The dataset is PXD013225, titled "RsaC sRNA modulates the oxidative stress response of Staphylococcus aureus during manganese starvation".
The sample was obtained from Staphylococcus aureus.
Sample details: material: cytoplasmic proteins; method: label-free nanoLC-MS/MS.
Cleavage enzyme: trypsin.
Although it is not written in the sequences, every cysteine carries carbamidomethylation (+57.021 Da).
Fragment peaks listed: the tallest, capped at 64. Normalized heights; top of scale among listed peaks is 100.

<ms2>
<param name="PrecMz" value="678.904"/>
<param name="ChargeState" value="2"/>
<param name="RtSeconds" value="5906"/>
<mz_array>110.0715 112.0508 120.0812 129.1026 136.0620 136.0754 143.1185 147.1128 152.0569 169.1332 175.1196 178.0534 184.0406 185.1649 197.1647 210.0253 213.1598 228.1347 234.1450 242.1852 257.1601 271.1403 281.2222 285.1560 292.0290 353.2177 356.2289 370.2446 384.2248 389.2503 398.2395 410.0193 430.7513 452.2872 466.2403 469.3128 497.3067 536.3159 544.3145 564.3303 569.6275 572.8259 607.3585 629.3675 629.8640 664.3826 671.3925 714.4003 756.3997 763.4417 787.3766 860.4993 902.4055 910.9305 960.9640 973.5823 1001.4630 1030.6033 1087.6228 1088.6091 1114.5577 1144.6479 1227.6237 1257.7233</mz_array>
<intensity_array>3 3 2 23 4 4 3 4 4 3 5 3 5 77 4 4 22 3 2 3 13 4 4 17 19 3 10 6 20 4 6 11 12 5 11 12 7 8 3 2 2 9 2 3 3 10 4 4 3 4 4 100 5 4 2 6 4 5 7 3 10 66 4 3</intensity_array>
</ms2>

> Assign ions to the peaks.
120.0812: Imm-F | 129.1026: y1-H2O | 147.1128: y1 | 185.1649: a2 | 213.1598: b2 | 228.1347: int. IGG | 242.1852: a3 | 285.1560: int. IGGG | 356.2289: a5 | 384.2248: b5 | 389.2503: y4 | 430.7513: y9²⁺ | 469.3128: a6 | 497.3067: b6 | 536.3159: y5 | 544.3145: y12²⁺ | 572.8259: y13²⁺ | 607.3585: y6 | 629.3675: y14²⁺ | 629.8640: y14²⁺ isotope | 664.3826: y7 | 763.4417: y8 | 860.4993: y9 | 973.5823: y10 | 1030.6033: y11 | 1087.6228: y12 | 1144.6479: y13 | 1257.7233: y14

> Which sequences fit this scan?
VIGGGLPVGAFGGKK
Est. probability: 0.99

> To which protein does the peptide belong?
Glutamate-1-semialdehyde 2,1-aminomutase 1 (hemL1, P0C1P8), residues 268 to 282 (other genes whose proteins hold it: 1).

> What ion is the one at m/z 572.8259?
m/z 572.8259 is y13²⁺: the last 13 residues (GGGLPVGAFGGKK), charge 2+.

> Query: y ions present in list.
y1, y4, y5, y6, y7, y8, y9, y10, y11, y12, y13 and y14.

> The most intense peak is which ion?
The peak at m/z 860.4993 comes from y9, that is, the last 9 residues (PVGAFGGKK), charge 1+.